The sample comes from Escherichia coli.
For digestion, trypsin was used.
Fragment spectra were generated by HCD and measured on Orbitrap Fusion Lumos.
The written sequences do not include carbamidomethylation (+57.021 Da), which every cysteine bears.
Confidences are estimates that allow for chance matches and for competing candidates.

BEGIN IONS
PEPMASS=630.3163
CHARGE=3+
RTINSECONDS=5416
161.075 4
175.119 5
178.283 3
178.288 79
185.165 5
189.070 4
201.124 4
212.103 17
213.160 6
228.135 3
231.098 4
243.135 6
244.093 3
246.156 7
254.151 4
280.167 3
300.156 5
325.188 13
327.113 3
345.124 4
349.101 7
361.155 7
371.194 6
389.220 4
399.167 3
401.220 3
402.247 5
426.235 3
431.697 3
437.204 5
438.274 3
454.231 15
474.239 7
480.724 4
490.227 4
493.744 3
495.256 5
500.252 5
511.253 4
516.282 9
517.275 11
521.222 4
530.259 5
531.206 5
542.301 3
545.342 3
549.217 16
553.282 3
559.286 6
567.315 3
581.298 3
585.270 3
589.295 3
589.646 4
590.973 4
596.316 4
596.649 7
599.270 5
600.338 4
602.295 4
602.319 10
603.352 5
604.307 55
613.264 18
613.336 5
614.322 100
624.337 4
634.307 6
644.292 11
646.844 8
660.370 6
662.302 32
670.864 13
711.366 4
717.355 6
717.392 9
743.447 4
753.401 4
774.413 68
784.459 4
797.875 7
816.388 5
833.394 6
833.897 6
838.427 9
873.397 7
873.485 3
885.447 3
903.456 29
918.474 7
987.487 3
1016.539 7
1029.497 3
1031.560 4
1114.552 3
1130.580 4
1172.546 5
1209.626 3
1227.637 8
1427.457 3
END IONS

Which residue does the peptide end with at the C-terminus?
Arginine (R)

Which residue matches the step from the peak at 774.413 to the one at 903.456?
The match is glutamate (E): gap 129.043, residue mass 129.043.

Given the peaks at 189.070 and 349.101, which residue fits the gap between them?
Taking the difference yields 160.031, in agreement with cysteine (C) with carbamidomethylation, residue mass 160.031.

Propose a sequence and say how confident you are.
GMCSLIPNLEGISDNIR - very strong

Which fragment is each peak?
y11^2: 614.322
y7: 774.413
y5: 604.307
b6: 662.302
y8: 903.456
int. PN: 212.103
b5: 549.217
int. PNLE: 454.231
y12^2: 670.864
int. IPN: 325.188
b6-18: 644.292
y4: 517.275
y6: 717.392
y11: 1227.637
b3: 349.101
b8: 873.397
y9: 1016.539
int. CSL: 361.155
int. CSLI: 474.239
int. LE: 243.135
a6: 634.307
b11: 1172.546
y4-17: 500.252
b5-18: 531.206
int. LEG: 300.156
y3: 402.247
y1: 175.119
int. PNLEG: 511.253
y10: 1130.580
b2: 189.070
int. PNLEGI: 624.337
a5: 521.222
int. SL: 201.124
a2: 161.075
y8-18: 885.447
int. LIPN: 438.274
int. NL: 228.135
y11-18: 1209.626

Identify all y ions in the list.
y1, y3, y4, y5, y6, y7, y8, y9, y10, y11 and y12.

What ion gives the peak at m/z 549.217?
m/z 549.217 = b5; the first 5 residues (GMCSL), charge 1+.

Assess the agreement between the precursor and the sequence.
Theoretical m/z = 630.3134, thus error = +4.7 ppm.